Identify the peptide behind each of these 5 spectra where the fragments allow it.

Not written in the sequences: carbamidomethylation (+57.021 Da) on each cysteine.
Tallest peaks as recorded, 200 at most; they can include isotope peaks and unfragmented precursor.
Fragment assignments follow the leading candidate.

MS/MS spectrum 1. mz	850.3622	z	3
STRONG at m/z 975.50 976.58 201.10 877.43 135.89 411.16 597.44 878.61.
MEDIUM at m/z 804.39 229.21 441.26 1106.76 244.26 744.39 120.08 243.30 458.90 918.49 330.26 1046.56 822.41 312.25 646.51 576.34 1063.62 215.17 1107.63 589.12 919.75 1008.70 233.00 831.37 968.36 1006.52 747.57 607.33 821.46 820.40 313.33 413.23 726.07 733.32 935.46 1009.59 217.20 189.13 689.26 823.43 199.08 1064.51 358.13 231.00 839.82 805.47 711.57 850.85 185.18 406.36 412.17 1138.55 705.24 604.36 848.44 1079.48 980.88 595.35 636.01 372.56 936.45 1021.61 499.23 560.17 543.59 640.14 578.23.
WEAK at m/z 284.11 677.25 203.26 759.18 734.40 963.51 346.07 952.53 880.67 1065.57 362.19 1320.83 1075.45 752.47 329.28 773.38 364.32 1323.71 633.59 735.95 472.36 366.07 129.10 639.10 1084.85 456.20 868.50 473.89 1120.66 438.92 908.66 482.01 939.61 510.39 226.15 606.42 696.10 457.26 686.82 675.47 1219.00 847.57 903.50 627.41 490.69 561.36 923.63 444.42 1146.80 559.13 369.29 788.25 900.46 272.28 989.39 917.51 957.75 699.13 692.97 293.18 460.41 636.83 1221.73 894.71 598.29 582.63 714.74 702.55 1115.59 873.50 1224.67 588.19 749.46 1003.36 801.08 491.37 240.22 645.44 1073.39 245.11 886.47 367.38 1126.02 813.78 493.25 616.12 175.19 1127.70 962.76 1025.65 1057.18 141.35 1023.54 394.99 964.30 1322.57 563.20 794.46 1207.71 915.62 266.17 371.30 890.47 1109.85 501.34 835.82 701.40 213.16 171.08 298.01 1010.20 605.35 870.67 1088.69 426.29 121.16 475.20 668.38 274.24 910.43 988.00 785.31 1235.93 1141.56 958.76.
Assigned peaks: 244.26 (y2), 411.16 (y3), 510.39 (y4), 597.44 (y5), 744.39 (y6), 831.37 (y7), 918.49 (y8), 975.50 (y9), 1322.57 (y12), 229.21 (b2), 330.26 (b3), 606.42 (b5), 822.41 (b7), 935.46 (b8), 903.50 (b16 2+), 877.43 (y9-H3PO4), 312.25 (b3-H2O), 441.26 (b4-H2O), 804.39 (b7-H2O), 917.51 (b8-H2O), 201.10 (a2), 120.08 (immonium F), 412.17 (y3 isotope), 598.29 (y5 isotope), 805.47 (b7-H2O isotope), 823.43 (b7 isotope), 878.61 (y9-H3PO4 isotope), 936.45 (b8 isotope)
Likeliest peptide: DLTEFSELEYSEMGSSFSVS[Phospho]PK (prob. 99%)
Modified residues: phosphorylation on S20
Backbone bonds with an ion: 14 of 21

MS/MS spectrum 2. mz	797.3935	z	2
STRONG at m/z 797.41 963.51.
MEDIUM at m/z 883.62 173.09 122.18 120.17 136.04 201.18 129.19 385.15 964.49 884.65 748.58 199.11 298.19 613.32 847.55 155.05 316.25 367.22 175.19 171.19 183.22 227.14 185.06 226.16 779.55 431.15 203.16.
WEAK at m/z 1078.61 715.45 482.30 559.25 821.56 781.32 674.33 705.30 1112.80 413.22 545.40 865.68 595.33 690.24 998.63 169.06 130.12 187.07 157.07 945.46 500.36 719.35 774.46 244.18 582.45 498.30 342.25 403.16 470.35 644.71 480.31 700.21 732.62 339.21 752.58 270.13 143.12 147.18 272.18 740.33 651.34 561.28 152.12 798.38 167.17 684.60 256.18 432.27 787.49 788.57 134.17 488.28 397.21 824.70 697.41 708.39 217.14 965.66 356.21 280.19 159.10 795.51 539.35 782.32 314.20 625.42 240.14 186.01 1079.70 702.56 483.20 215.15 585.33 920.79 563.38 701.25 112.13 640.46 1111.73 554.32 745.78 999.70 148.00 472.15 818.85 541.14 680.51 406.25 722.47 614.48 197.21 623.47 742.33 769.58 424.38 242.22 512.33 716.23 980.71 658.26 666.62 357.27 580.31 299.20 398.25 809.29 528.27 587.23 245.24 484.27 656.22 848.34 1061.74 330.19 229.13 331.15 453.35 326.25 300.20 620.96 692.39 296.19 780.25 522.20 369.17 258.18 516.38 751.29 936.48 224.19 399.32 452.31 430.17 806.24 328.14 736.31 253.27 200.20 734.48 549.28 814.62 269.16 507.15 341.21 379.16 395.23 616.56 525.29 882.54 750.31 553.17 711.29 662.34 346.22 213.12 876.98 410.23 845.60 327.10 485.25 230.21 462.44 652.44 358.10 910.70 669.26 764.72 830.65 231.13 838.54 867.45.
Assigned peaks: 147.18 (y1), 244.18 (y2), 545.40 (y5), 715.45 (y7), 883.62 (y9), 998.63 (y10), 1111.73 (y11), 201.18 (b2), 316.25 (b3), 711.29 (b6), 936.48 (b9), 129.19 (y1-H2O), 226.16 (y2-H2O), 183.22 (b2-H2O), 298.19 (b3-H2O), 385.15 (b4-H3PO4), 498.30 (b5-H3PO4), 613.32 (b6-H3PO4), 838.54 (b9-H3PO4), 173.09 (a2), 748.58 (precursor-H3PO4 2+), 614.48 (b6-H3PO4 isotope), 884.65 (y9 isotope), 999.70 (y10 isotope)
Likeliest peptide: SLDS[Phospho]LDPAGLLTSPK (prob. 90%); alternatively SLDSLDPAGLLTS[Phospho]PK (prob. 5%)
Modified residues: phosphorylation on S4
Backbone bonds with an ion: 10 of 14

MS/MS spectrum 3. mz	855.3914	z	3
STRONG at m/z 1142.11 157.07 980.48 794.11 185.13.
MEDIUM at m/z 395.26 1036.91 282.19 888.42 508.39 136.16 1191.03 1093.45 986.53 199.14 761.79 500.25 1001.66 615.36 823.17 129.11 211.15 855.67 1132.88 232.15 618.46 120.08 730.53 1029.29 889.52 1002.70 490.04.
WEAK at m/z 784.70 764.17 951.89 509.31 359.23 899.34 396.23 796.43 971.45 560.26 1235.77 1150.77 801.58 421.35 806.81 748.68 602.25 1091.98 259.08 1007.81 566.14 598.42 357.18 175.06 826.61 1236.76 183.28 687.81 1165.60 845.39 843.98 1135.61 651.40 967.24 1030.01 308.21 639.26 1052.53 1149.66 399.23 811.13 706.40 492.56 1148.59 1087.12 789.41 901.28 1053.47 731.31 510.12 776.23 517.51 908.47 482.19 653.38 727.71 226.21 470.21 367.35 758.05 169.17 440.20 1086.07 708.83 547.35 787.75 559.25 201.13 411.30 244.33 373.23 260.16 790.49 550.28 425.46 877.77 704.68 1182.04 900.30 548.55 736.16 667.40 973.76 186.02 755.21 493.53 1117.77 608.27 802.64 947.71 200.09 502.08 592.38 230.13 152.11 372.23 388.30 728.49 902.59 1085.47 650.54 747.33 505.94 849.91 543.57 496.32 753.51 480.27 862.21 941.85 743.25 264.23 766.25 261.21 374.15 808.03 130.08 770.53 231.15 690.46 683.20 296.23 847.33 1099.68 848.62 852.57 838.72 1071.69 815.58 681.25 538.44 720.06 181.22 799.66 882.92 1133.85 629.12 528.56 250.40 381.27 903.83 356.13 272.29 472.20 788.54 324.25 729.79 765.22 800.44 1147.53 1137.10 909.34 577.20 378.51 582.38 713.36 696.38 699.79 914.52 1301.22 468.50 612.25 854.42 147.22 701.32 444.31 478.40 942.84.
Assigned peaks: 175.06 (y1), 232.15 (y2), 399.23 (y3), 470.21 (y4), 598.42 (y5), 713.36 (y6), 899.34 (y8), 986.53 (y9), 1142.11 (y21 2+), 1191.03 (y22 2+), 794.11 (y22 3+), 185.13 (b2), 282.19 (b3), 395.26 (b4), 508.39 (b5), 372.23 (y4-H3PO4), 500.25 (y5-H3PO4), 615.36 (y6-H3PO4), 888.42 (y9-H3PO4), 1148.59 (y11-H3PO4), 1036.91 (y20-H3PO4 2+), 547.35 (b6-H2O), 157.07 (a2 or y1-H2O), 120.08 (immonium F), 136.16 (immonium Y), 396.23 (b4 isotope), 889.52 (y9-H3PO4 isotope), 900.30 (y8 isotope)
Likeliest peptide: SPPLIGSESAYESFLSADDKAS[Phospho]GR (prob. 99%)
Modified residues: phosphorylation on S22
Backbone bonds with an ion: 12 of 23

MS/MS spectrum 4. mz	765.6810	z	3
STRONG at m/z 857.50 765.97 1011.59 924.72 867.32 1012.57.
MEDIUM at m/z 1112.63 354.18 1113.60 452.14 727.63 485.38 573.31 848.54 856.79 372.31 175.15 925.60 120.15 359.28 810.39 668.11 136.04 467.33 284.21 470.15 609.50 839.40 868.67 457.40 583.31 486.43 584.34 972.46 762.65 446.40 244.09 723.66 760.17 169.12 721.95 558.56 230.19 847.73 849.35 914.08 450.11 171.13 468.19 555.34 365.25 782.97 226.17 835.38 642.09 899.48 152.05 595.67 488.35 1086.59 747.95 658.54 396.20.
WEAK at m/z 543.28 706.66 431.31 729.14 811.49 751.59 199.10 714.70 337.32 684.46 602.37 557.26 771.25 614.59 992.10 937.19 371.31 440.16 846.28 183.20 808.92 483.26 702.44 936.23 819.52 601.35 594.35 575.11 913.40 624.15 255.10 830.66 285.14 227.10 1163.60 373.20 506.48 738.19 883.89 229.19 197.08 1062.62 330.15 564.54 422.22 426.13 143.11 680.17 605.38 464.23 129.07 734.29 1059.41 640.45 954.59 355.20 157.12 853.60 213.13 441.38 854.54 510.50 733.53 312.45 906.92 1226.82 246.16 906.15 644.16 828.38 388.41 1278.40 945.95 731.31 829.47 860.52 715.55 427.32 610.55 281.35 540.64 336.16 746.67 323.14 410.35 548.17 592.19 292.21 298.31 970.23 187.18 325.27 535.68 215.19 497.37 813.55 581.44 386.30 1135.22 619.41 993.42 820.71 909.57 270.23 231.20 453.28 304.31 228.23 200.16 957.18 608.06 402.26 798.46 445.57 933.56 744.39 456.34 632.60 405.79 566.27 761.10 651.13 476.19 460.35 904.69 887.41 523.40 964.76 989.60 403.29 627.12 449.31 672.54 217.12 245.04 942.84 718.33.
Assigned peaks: 175.15 (y1), 246.16 (y2), 359.28 (y3), 446.40 (y4), 609.50 (y5), 810.39 (y7), 867.32 (y8), 924.72 (y9), 1011.59 (y10), 1112.63 (y11), 642.09 (y13 2+), 856.79 (y17 2+), 255.10 (b2), 470.15 (b4), 372.31 (b4-H3PO4), 452.14 (b4-H2O), 485.38 (b5-H3PO4), 157.12 (b2-H3PO4 or y1-H2O), 120.15 (immonium F), 136.04 (immonium Y), 453.28 (b4-H2O isotope), 610.55 (y5 isotope), 811.49 (y7 isotope), 1012.57 (y10 isotope), 1113.60 (y11 isotope)
Likeliest peptide: SS[Phospho]SQIPEGFGLTSGGSNYSLAR (prob. 75%); alternatively S[Phospho]SSQIPEGFGLTSGGSNYSLAR (prob. 20%)

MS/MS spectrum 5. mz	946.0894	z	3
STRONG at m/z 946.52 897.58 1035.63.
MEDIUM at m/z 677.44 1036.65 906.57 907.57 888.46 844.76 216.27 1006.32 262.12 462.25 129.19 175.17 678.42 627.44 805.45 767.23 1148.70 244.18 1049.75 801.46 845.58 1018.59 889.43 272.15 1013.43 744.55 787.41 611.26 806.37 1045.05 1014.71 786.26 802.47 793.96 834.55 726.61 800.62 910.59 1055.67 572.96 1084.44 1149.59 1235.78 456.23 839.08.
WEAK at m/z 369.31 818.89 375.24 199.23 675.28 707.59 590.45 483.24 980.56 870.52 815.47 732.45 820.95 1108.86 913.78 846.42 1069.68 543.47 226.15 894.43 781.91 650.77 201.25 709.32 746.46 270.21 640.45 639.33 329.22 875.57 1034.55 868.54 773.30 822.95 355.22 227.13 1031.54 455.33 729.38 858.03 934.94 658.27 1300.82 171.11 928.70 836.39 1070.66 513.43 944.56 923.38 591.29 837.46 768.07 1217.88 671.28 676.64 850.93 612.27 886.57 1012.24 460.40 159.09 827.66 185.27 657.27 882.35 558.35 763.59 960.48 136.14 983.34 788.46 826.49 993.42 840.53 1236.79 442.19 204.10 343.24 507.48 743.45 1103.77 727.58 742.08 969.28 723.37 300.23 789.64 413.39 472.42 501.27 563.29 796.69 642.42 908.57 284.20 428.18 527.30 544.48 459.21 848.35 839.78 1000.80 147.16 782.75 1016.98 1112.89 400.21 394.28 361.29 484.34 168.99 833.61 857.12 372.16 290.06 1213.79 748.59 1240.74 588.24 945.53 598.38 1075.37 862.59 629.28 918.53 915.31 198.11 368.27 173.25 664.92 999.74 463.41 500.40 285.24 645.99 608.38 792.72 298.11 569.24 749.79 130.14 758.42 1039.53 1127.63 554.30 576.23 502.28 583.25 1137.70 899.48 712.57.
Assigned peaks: 175.17 (y1), 262.12 (y2), 375.24 (y3), 462.25 (y4), 590.45 (y5), 677.44 (y6), 805.45 (y7), 906.57 (y8), 1035.63 (y9), 1148.70 (y10), 1235.78 (y11), 850.93 (y15 2+), 894.43 (y16 2+), 216.27 (b2), 576.23 (b6), 744.55 (b15 2+), 844.76 (b17 2+), 501.27 (b5-H2O), 1031.54 (b11-H2O or b21-H3PO4 2+), 463.41 (y4 isotope), 678.42 (y6 isotope), 907.57 (y8 isotope), 1036.65 (y9 isotope), 1149.59 (y10 isotope), 1236.79 (y11 isotope)
Likeliest peptide: SQSSEGVSSLSSS[Phospho]PSNSLETQSQSLSR (prob. 35%); alternatively SQSSEGVSSLSS[Phospho]SPSNSLETQSQSLSR (prob. 15%); alternatively SQSS[Phospho]EGVSSLSSSPSNSLETQSQSLSR (prob. 10%); alternatively SQS[Phospho]SEGVSSLSSSPSNSLETQSQSLSR (prob. 10%)

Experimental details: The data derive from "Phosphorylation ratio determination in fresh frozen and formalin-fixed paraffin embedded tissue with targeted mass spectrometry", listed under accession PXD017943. This one is from Homo sapiens. Recorded on Orbitrap Fusion Lumos. Low-resolution MS/MS; allow 0.5 m/z on fragment masses.